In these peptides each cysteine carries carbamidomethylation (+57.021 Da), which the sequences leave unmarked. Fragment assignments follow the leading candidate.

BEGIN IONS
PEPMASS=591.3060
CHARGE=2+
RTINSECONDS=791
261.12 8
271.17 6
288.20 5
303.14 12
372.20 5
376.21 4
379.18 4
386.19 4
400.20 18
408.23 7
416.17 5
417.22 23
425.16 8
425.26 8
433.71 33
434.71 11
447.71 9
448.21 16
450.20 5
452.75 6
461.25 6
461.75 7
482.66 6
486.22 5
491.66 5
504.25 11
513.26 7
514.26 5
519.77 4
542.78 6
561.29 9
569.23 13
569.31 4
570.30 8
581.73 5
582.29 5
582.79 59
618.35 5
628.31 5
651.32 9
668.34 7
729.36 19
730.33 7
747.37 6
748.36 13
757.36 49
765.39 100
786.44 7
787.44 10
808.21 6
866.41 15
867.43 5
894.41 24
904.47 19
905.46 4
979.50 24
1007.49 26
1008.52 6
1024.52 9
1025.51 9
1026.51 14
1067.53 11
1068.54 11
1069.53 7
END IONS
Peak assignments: 765.39 = y6; 582.79 = p-NH3^2+; 757.36 = b6; 1007.49 = b8; 894.41 = b7; 979.50 = a8; 417.22 = b3; 904.47 = y7-NH3; 729.36 = a6; 400.20 = b3-NH3; 748.36 = y6-NH3; 1068.54 = y8-NH3 isotope; 504.25 = b8^2+; 1067.53 = y8-NH3; 651.32 = y5-NH3; 447.71 = b7^2+; 425.26 = y3; 261.12 = b2; 408.23 = y3-NH3; 668.34 = y5; 271.17 = y2-NH3; 747.37 = y6-H2O; 461.25 = y7^2+; 542.78 = y8^2+; 582.29 = p-H2O^2+; 628.31 = b5; 288.20 = y2; 379.18 = b6^2+
Candidates, best first:
  PYRPNEHLR - secure, 99%
Precursor mass error: -10.7 ppm; Bonds covered: 8 of 8; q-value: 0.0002

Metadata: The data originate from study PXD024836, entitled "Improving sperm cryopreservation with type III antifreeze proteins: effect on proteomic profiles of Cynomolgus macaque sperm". The sample: organism: Macaca fascicularis; material: sperm. Protease used: trypsin. Note that the instrument was timsTOF Pro.